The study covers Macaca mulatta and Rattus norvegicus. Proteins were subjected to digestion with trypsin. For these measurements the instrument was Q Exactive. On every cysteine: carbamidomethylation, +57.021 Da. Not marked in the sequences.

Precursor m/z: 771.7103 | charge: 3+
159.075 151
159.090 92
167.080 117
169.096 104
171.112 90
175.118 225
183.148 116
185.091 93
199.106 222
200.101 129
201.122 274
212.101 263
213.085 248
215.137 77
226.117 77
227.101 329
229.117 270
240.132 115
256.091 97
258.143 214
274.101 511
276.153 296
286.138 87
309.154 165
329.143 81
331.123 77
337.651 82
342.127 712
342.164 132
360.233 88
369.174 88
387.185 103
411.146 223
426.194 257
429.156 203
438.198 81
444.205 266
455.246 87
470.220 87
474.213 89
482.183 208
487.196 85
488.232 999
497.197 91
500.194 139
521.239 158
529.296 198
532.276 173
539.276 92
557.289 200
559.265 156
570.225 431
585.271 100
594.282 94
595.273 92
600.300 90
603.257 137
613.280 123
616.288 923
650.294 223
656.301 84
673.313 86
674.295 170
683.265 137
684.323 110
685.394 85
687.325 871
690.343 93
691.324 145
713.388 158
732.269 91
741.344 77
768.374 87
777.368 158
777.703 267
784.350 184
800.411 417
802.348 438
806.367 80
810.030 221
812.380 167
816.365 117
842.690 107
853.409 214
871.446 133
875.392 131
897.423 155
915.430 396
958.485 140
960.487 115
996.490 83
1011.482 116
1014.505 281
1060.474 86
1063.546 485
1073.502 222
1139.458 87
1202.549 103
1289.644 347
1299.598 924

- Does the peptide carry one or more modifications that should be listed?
  No, nothing to report.

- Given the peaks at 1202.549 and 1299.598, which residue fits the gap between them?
  Subtraction gives 97.049, which matches the residue mass of proline (P) (97.053).

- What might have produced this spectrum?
  #1 VESSAEAQIVPEDSALAGAPDEK (98%)

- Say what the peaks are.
  internal-SA = 159.075; internal-AP = 169.096; internal-PD-CO = 185.091; internal-PE-CO = 199.106; internal-AQ = 200.101; a(2)+ = 201.122; internal-PD = 213.085; internal-GAP = 226.117; internal-PE = 227.101; b(2)+ = 229.117; internal-DSA-H2O = 256.091; y(2)-H2O+ = 258.143; internal-DSA = 274.101; y(2)+ = 276.153; internal-EAQ = 329.143; internal-PED = 342.127; internal-DSAL = 387.185; internal-PEDS = 429.156; y(4)-H2O+ = 470.220; b(5)+ = 474.213; y(4)+ = 488.232; internal-PEDSA = 500.194; y(5)+ = 559.265; b(6)+ = 603.257; internal-PEDSAL = 613.280; y(6)+ = 616.288; y(13)++ = 650.294; b(7)+ = 674.295; y(7)+ = 687.325; y(14)-NH3++ = 691.324; b(8)-H2O+ = 784.350; y(8)+ = 800.411; b(8)+ = 802.348; y(9)+ = 871.446; b(9)-H2O+ = 897.423; b(9)+ = 915.430; y(10)+ = 958.485; b(10)-H2O+ = 996.490; b(10)+ = 1014.505; y(11)+ = 1073.502; y(12)+ = 1202.549; y(13)+ = 1299.598

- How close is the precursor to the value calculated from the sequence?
  From the calculated m/z, 771.7079, an error of +3.1 ppm follows.

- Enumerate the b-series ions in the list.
  b2, b5, b6, b7, b8, b9 and b10.

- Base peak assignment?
  m/z 488.232: y(4)+, the last 4 residues (PDEK), charge 1+.